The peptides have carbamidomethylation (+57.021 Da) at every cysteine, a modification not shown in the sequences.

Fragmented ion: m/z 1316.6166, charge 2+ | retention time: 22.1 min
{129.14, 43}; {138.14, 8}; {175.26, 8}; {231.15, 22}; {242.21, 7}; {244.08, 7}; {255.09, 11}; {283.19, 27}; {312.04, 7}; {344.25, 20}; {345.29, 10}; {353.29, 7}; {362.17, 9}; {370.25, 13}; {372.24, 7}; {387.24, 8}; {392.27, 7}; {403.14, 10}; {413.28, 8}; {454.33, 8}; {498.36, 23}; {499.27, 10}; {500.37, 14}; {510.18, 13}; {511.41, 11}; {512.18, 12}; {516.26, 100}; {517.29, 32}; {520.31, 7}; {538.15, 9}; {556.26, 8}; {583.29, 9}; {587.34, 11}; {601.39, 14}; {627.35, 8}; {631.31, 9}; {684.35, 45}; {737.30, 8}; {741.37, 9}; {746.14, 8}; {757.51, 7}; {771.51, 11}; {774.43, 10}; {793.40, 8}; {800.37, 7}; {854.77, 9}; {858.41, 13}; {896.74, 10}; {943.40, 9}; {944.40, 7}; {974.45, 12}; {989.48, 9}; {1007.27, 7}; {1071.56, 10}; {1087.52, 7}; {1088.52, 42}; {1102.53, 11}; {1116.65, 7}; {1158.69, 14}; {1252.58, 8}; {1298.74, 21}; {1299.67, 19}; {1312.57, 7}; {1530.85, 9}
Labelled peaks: 362.17 is y3 | 516.26 is y5 | 587.34 is y6 | 684.35 is y7 | 771.51 is y8 | 858.41 is y9 | 1087.52 is y11 | 1158.69 is y12 | 1530.85 is y16 | 231.15 is b2 | 344.25 is b3 | 601.39 is b5 | 974.45 is b8 | 1102.53 is b9 | 129.14 is y1-H2O | 498.36 is y5-H2O | 454.33 is b4-H2O | 583.29 is b5-H2O | 517.29 is y5 13C
Proposed peptides:
1. TEIKEEEDQPSTSATQSSPAPGQSK [99%]
Formula: C107H174N30O47
Theoretical neutral mass: 2631.2148 Da
Intensity explained: 47%
Cleavages seen: 13 of 24
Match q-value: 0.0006
Neutral mass: 2631.219 Da

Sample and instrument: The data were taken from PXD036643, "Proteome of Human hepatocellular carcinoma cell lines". The sample was taken from Homo sapiens. Sample details: run type: fraction series; strain: HCCLM3; material: cultured cells; health: hepatocellular carcinoma; medium: DMEM with 10% fetal bovine serum; extract: whole-cell lysate tryptic peptides, high-pH reversed-phase fractionated; fraction: 1. Digestion of the proteins employed trypsin. Acquired on Q Exactive HF with HCD. MS2 resolution: low (0.5 m/z tolerance).